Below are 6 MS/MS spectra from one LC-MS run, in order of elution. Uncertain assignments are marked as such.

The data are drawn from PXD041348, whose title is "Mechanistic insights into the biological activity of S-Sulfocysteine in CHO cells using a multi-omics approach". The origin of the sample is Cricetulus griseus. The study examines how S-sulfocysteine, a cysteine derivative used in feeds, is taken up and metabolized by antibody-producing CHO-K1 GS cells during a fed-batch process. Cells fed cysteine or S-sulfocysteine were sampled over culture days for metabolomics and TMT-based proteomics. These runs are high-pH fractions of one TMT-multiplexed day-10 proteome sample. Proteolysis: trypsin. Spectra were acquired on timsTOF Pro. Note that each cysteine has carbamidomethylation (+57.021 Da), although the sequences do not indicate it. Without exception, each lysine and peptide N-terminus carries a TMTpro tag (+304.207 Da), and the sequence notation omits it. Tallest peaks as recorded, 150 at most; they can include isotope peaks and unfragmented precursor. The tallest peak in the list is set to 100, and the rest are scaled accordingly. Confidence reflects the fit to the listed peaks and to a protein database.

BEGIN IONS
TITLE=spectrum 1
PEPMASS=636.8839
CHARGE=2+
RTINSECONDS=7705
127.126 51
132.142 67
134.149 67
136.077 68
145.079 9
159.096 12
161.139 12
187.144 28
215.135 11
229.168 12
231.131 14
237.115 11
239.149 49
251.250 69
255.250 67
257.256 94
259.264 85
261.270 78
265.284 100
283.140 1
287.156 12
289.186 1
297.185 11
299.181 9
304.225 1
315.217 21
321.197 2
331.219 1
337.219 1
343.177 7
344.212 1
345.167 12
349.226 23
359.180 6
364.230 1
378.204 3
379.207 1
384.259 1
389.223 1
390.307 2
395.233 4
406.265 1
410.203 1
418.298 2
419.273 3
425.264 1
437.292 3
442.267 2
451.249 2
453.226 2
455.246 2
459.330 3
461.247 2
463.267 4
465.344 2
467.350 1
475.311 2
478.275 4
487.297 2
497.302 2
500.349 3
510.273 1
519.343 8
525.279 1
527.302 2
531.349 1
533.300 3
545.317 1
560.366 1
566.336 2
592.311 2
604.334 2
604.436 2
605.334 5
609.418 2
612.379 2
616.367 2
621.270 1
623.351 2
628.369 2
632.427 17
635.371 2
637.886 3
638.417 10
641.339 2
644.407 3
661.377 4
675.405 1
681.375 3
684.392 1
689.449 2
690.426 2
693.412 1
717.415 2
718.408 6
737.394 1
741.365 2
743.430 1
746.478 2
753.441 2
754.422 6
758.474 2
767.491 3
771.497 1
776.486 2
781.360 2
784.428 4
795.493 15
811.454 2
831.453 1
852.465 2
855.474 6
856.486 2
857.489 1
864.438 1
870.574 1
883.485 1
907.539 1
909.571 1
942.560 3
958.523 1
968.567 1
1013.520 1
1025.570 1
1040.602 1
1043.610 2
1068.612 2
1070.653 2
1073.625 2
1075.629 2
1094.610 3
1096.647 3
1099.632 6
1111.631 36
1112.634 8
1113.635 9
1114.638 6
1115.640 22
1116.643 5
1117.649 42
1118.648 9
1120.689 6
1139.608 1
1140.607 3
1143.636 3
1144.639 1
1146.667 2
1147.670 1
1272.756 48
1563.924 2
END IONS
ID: LTLYFVGR (confidence 90%)
Modifications: only the fixed ones
Calculated mass: 1271.7562 Da
Mass error: -2.4 ppm
Explained intensity: 26%
Protein: Protein-glutamine gamma-glutamyltransferase 2 (Tgm2, G3GXZ0)
Annotation: 127.126 -> tag reporter; 132.142 -> tag reporter; 134.149 -> tag reporter; 136.077 -> imm. Y; 231.131 -> y4-NH3 2+; 390.307 -> a1; 418.298 -> b1; 461.247 -> y4-NH3; 478.275 -> y4; 519.343 -> b2; 604.436 -> a3; 628.369 -> precursor-NH3 2+; 632.427 -> b3; 641.339 -> y5; 737.394 -> y6-NH3; 754.422 -> y6; 795.493 -> b4; 855.474 -> y7; 942.560 -> b5; 1272.756 -> precursor

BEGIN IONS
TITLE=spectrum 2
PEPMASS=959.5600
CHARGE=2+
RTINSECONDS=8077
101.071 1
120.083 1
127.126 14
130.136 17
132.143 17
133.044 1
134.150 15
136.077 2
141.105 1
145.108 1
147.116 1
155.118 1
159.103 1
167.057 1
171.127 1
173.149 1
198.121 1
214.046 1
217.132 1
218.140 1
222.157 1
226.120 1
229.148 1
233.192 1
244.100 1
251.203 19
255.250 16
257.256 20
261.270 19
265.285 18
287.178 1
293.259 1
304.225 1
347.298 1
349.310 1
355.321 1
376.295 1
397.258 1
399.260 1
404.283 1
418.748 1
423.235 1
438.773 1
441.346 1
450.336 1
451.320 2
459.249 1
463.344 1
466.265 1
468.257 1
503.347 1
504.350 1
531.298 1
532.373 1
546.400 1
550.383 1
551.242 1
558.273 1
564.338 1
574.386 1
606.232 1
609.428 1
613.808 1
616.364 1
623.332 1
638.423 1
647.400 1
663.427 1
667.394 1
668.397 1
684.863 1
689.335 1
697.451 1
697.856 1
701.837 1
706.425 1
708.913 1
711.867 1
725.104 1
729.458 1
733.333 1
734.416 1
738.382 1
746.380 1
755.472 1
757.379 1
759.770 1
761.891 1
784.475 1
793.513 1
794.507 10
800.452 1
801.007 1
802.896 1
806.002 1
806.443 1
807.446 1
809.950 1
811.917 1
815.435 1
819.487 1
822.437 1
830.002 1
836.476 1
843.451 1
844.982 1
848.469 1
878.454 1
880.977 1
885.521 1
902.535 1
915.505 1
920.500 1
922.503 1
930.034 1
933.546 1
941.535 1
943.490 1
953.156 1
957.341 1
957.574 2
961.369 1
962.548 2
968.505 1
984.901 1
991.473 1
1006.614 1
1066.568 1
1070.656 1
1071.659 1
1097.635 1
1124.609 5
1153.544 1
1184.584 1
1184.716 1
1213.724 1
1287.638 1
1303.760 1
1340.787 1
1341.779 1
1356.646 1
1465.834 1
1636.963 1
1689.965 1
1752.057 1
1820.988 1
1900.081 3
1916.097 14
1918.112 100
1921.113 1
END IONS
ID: VVACNLYPFVK (confidence 90%)
Modifications: only the fixed ones
Calculated mass: 1917.1043 Da
Mass error: +0.6 ppm
Explained intensity: 57%
Protein: Bifunctional purine biosynthesis protein ATIC (Atic, G3I1V4)
Annotation: 120.083 -> imm. F; 127.126 -> tag reporter; 130.136 -> tag reporter; 132.143 -> tag reporter; 133.044 -> imm. C(cam); 134.150 -> tag reporter; 136.077 -> imm. Y; 404.283 -> b1; 451.320 -> y1; 503.347 -> b2; 504.350 -> b2 isotope; 546.400 -> a3; 550.383 -> y2; 574.386 -> b3; 697.451 -> y3; 706.425 -> a4; 734.416 -> b4; 794.507 -> y4; 848.469 -> b5; 957.574 -> y5; 1070.656 -> y6; 1071.659 -> y6 isotope; 1124.609 -> b7; 1184.716 -> y7; 1918.112 -> precursor

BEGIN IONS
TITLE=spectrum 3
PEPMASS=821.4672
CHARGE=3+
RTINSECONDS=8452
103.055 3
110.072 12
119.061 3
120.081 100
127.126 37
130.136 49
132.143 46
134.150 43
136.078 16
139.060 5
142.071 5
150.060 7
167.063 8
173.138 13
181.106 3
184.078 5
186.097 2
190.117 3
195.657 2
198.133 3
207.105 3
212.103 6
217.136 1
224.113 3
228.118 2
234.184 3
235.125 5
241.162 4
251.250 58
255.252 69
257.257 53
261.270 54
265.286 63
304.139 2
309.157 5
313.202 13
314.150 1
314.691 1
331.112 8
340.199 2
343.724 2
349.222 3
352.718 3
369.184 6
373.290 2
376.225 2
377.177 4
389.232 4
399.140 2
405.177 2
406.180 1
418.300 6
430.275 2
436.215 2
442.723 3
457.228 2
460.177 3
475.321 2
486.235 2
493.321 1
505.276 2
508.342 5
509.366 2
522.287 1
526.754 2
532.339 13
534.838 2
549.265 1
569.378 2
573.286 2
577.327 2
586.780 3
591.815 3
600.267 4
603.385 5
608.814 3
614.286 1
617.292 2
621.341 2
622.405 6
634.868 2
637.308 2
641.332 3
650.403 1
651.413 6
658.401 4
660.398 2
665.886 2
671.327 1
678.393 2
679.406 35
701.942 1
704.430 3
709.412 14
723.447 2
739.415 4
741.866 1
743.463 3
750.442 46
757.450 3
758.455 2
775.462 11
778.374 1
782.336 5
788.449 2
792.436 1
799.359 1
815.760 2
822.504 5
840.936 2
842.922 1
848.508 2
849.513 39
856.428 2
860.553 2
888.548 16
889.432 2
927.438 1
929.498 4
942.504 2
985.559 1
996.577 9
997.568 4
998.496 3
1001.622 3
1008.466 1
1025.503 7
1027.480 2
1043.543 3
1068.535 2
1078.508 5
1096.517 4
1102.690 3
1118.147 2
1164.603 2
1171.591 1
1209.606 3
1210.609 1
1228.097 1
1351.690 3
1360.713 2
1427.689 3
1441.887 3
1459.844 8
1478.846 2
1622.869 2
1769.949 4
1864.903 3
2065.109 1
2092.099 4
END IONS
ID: GLQTAILTNNFYLSNGK (confidence 95%)
Modifications: only the fixed ones
Calculated mass: 2461.3826 Da
Mass error: -1.1 ppm
Explained intensity: 32%
Annotation: 120.081 -> imm. F; 127.126 -> tag reporter; 130.136 -> tag reporter; 132.143 -> tag reporter; 134.150 -> tag reporter; 136.078 -> imm. Y; 475.321 -> b2; 508.342 -> y2; 603.385 -> b3; 704.430 -> b4; 709.412 -> y4; 757.450 -> b5-H2O; 758.455 -> b5-H2O isotope; 775.462 -> b5; 860.553 -> a6; 888.548 -> b6; 985.559 -> y6; 1001.622 -> b7; 1102.690 -> b8; 1360.713 -> y9; 1459.844 -> b11-H2O; 1622.869 -> b12-H2O

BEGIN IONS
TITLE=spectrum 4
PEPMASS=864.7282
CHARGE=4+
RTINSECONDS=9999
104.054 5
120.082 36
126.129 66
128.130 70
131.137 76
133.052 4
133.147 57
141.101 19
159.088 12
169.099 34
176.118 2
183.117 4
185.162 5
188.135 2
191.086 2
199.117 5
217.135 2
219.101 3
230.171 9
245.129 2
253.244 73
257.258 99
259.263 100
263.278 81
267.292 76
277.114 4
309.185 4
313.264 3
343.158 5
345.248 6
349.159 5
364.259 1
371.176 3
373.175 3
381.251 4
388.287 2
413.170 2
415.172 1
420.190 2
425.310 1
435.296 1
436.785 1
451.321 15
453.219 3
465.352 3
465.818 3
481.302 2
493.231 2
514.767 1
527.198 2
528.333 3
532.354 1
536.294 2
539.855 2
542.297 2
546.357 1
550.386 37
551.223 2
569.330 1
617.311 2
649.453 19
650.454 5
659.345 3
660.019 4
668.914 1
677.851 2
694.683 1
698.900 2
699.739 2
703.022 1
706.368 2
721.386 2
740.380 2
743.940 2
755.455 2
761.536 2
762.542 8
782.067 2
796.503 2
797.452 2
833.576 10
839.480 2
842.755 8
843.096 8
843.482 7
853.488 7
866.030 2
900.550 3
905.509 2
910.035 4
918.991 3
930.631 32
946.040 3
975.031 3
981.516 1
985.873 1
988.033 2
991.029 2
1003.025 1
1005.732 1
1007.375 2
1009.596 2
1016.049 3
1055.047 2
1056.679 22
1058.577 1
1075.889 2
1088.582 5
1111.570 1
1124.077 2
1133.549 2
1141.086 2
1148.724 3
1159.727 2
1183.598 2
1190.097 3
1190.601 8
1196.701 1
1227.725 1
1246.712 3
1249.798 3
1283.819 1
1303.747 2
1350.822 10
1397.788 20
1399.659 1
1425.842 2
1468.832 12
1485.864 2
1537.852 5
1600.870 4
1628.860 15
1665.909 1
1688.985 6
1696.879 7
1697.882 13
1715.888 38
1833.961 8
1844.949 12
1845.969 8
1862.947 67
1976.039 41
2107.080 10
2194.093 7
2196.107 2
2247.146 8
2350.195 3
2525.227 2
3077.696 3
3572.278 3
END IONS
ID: AFTKPEDACSFIMSANFPALVVK (confidence 99%)
Modifications: only the fixed ones
Calculated mass: 3454.8814 Da
Mass error: +0.7 ppm
Explained intensity: 48%
Annotation: 104.054 -> imm. M; 120.082 -> imm. F; 126.129 -> tag reporter; 128.130 -> tag reporter; 131.137 -> tag reporter; 133.147 -> tag reporter; 381.251 -> int(PALV); 420.190 -> int(SANF); 451.321 -> y1; 465.818 -> y6 2+; 550.386 -> y2; 649.453 -> y3; 650.454 -> y3 isotope; 762.542 -> y4; 833.576 -> y5; 905.509 -> y14-H2O 2+; 930.631 -> y6; 1056.679 -> b4; 1124.077 -> b15-H2O 2+; 1190.097 -> b16 2+; 1190.601 -> b16 2+ isotope; 1397.788 -> b7; 1468.832 -> b8; 1600.870 -> a9; 1628.860 -> b9; 1697.882 -> b10-H2O; 1715.888 -> b10; 1844.949 -> b11-H2O; 1862.947 -> b11; 1976.039 -> b12; 2107.080 -> b13; 2194.093 -> b14; 2247.146 -> b15-H2O

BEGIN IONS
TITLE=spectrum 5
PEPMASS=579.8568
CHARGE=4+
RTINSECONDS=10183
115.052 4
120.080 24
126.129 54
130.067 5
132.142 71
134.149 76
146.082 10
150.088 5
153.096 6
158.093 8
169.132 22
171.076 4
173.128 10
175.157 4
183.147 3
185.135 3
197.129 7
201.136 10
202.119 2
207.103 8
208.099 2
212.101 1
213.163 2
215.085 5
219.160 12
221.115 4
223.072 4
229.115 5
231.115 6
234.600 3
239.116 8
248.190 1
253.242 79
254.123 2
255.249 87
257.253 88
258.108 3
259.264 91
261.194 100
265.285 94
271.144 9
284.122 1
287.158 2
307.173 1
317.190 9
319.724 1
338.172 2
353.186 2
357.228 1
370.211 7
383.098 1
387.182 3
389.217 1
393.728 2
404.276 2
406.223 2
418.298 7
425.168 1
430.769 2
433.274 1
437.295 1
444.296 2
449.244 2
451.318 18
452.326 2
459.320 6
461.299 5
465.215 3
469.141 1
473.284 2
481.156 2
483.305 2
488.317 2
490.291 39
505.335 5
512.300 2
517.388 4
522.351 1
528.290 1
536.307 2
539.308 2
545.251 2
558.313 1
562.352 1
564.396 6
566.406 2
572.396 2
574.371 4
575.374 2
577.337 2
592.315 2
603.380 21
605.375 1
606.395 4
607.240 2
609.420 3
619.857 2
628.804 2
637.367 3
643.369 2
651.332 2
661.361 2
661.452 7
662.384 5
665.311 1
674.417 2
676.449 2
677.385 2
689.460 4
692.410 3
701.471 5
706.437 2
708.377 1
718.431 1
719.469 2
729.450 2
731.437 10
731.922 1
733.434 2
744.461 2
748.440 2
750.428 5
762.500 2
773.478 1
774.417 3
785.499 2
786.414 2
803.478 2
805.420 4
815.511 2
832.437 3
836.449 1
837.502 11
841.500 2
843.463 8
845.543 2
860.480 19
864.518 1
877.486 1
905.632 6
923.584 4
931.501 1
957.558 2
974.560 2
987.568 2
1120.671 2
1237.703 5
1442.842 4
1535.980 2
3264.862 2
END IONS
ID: NALQELQQIIVTPIK (confidence 90%)
Modifications: only the fixed ones
Calculated mass: 2315.4074 Da
Mass error: -4.0 ppm
Explained intensity: 25%
Annotation: 126.129 -> tag reporter; 132.142 -> tag reporter; 134.149 -> tag reporter; 451.318 -> y1; 490.291 -> b2; 564.396 -> y2; 603.380 -> b3; 661.452 -> y3; 731.437 -> b4; 762.500 -> y4; 843.463 -> b5-NH3; 860.480 -> b5

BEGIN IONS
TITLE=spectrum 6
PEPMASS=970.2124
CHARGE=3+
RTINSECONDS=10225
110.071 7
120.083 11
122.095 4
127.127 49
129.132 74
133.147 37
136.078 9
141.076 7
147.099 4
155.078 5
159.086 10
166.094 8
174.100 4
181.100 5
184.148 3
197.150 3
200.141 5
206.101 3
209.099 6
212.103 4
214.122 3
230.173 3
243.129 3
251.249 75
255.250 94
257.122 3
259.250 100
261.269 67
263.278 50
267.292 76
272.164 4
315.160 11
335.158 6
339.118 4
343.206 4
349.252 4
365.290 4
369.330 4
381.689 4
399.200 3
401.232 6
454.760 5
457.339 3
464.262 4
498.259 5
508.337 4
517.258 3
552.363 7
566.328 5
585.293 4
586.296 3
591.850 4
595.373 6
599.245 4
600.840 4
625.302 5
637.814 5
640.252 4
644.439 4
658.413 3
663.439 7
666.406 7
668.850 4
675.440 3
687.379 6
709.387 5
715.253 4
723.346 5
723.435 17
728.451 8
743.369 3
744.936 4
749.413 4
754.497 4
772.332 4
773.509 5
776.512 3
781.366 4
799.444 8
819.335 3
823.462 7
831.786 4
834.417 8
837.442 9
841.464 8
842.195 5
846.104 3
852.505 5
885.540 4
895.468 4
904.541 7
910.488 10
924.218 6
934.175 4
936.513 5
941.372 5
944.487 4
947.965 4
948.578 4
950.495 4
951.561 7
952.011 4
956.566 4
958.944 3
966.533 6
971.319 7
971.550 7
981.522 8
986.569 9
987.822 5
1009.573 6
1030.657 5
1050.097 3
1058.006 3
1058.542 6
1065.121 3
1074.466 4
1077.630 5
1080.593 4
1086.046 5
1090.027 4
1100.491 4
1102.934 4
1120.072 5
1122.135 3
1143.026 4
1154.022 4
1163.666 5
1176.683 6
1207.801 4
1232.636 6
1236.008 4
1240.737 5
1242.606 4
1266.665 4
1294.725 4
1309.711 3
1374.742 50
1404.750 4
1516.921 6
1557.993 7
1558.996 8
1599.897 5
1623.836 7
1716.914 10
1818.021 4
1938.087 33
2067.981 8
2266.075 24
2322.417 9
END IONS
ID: GSLTIQQVNELLDLVASNNSGK (confidence 45%); else GSLTLQQVNELLDLVASNNSGK (confidence 45%)
The sequence fits with Ile and with Leu.
Annotation, taking the likeliest candidate: 127.127 -> tag reporter; 129.132 -> tag reporter; 133.147 -> tag reporter; 508.337 -> y2; 595.373 -> y3; 823.462 -> y5; 904.541 -> b6; 910.488 -> y6; 981.522 -> y7; 1058.542 -> y17-NH3 2+; 1080.593 -> y8; 1374.742 -> b10; 1404.750 -> y11-NH3